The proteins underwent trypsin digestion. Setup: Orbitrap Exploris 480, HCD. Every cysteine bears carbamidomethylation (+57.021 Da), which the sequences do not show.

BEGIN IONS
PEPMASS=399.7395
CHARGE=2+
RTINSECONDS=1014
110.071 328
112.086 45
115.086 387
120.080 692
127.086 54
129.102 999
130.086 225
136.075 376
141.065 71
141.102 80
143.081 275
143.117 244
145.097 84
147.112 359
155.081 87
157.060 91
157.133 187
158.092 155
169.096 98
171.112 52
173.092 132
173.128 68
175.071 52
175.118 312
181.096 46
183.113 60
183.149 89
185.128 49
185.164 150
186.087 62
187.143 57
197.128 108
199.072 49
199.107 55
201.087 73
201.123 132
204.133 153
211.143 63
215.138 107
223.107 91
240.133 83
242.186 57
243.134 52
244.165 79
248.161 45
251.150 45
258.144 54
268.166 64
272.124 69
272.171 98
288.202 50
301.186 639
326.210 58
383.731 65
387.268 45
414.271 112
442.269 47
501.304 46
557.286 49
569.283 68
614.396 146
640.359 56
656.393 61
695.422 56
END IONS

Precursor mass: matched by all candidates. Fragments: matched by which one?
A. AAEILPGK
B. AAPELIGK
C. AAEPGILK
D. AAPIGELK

A
Per candidate, the matched b and y ions number 7 for A, 5 for B, 4 for C and 4 for D.

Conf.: 98%
Explained peaks: y1 = 147.112; y2 = 204.133; y3 = 301.186; y4 = 414.271; y6 = 656.393; b2 = 143.081; b3 = 272.124; y1-H2O = 129.102; y1-NH3 = 130.086; a2 = 115.086; internal-LPG = 268.166